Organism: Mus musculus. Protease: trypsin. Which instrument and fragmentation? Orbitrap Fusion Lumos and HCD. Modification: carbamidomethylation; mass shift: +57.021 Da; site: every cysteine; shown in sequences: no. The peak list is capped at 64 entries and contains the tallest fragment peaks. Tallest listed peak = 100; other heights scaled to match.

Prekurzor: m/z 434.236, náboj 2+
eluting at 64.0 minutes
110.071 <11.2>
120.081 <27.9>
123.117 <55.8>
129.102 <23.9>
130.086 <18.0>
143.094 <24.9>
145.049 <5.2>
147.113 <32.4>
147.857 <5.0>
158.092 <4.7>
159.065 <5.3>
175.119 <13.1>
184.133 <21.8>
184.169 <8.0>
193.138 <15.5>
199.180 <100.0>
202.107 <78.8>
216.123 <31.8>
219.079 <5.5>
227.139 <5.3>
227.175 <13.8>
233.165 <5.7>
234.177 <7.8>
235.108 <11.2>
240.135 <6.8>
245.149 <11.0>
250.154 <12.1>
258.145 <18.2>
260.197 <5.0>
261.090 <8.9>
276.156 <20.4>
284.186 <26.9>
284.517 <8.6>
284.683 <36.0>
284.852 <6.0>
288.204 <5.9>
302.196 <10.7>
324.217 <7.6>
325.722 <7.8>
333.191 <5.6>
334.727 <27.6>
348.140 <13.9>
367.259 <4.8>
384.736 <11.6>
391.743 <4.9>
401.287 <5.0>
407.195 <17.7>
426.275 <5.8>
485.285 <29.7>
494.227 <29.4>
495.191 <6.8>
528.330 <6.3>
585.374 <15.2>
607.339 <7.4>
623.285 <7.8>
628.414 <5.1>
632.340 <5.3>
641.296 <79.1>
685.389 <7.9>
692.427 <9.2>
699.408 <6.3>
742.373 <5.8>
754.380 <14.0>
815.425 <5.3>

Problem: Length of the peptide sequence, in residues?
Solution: 7 residues.

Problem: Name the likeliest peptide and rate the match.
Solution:
1) LIFSMEK, 99%

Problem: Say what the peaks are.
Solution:
a2+: 199.18
y5+: 641.30
y1+: 147.11
y4+: 494.23
immonium F: 120.08
y1-H2O+: 129.10
y2+: 276.16
y2-H2O+: 258.15
y1-NH3+: 130.09
y3+: 407.20
y6+: 754.38
b2+: 227.18
y5-H2O+: 623.29
internal FSME: 495.19

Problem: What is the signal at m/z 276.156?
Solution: m/z 276.156: y2+, the last 2 residues (EK), charge 1+.